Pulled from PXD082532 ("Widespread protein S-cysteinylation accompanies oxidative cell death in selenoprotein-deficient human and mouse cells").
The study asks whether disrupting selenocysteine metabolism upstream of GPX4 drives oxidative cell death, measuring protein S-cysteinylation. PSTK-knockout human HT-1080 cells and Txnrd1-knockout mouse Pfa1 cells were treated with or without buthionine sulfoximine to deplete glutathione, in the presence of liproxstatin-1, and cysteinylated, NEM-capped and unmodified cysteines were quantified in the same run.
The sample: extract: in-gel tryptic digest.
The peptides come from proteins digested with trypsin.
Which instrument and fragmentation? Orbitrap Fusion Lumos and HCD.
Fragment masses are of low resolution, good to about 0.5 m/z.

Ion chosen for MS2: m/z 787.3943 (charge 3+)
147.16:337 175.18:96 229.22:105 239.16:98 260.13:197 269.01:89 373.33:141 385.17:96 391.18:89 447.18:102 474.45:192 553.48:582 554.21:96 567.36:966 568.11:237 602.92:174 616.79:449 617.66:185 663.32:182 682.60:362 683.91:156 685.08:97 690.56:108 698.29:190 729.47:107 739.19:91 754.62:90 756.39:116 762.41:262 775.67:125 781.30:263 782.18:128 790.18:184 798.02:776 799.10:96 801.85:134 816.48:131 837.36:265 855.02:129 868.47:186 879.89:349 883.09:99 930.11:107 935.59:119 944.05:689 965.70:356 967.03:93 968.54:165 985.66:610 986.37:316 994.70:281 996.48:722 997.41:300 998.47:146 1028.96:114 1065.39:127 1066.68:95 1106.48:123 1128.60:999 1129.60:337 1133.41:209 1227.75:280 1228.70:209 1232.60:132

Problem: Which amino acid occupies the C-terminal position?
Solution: Lysine, symbol K.

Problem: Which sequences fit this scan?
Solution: C[+125.0477]RAPEVSQHVYQAYETILK [99%]

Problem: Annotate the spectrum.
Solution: 147.16 (y1), 260.13 (y2), 373.33 (y3), 385.17 (b2), 391.18 (b6++), 474.45 (y4), 553.48 (b4), 567.36 (b9++), 616.79 (b10++), 682.60 (y11++ or b5), 698.29 (b11++), 762.41 (b12++), 798.02 (b13++), 837.36 (y7), 868.47 (b7), 879.89 (b14++), 944.05 (b15++), 965.70 (y8), 968.54 (a8), 985.66 (b16-H2O++), 994.70 (b16++), 996.48 (b8), 997.41 (b8 isotope), 1066.68 (y18++), 1128.60 (y9), 1129.60 (y9 isotope), 1133.41 (b9), 1227.75 (y10), 1228.70 (y10 isotope), 1232.60 (b10)

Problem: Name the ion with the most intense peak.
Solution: That peak, m/z 1128.60, is y9: the last 9 residues (YQAYETILK), charge 1+.

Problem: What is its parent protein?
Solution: AP-1 complex subunit beta-1 (AP1B1, Q10567, Homo sapiens), residues 930 to 948; the same sequence is also encoded elsewhere (other genes: 1).

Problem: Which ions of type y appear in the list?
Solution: y1, y2, y3, y4, y7, y8, y9, y10 and y18.

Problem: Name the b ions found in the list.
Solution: b2, b4, b6, b7, b8, b9, b10, b11, b12, b13, b14, b15 and b16.